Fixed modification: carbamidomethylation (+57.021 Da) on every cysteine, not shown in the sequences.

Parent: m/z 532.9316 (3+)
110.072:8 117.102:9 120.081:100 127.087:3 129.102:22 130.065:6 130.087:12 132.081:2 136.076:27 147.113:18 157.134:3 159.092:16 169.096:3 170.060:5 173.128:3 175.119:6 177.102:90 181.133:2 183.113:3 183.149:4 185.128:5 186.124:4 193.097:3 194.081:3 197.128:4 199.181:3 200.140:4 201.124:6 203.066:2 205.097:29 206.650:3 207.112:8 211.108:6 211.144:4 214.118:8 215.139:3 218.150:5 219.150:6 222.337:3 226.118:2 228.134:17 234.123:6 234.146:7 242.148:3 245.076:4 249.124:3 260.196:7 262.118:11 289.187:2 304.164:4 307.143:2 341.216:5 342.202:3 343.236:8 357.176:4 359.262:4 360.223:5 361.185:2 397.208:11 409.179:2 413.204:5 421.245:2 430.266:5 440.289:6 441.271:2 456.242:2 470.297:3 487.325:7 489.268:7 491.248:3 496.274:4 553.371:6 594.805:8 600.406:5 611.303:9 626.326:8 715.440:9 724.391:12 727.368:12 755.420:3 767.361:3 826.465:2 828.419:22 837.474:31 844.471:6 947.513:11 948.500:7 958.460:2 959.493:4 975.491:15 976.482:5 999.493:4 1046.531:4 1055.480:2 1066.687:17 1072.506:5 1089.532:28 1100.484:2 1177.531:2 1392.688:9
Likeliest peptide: GFGFVNFTTHEAAAK (99%)
Elemental formula: C74H105N19O21; Matched intensity: 53%; Backbone bonds with an ion: 13 of 14; From protein: Polyadenylate-binding protein (SMACR_03445, A0A8S8ZXM2); Location: 283-297; Taxon: Sordaria macrospora; Stretches of unproven order: G1-F2
Matched peaks: Imm-F 120.081; a2 177.102; b2 205.097; y10 1089.532; y8 828.419; y1-H2O 129.102; y1 147.113; y9 975.491; y1-NH3 130.087; y7 727.368; b3 262.118; y13 1392.688; y11²⁺ 594.805; y6 626.326; internal VN 214.118; Imm-H 110.072; y5 489.268; y2-NH3 201.124; a3 234.123; y10-NH3 1072.506; y2 218.150; y4 360.223; y2-H2O 200.140; internal VN-CO 186.124; internal GFV 304.164; internal FT 249.124; y9-NH3 958.460; internal FVN 361.185; y3 289.187

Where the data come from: Source species: Sordaria macrospora. Protease used: trypsin. Spectra were acquired on Q Exactive HF. The peak lists were processed by MaxQuant, which moves fragments of known charge to their 1+ m/z.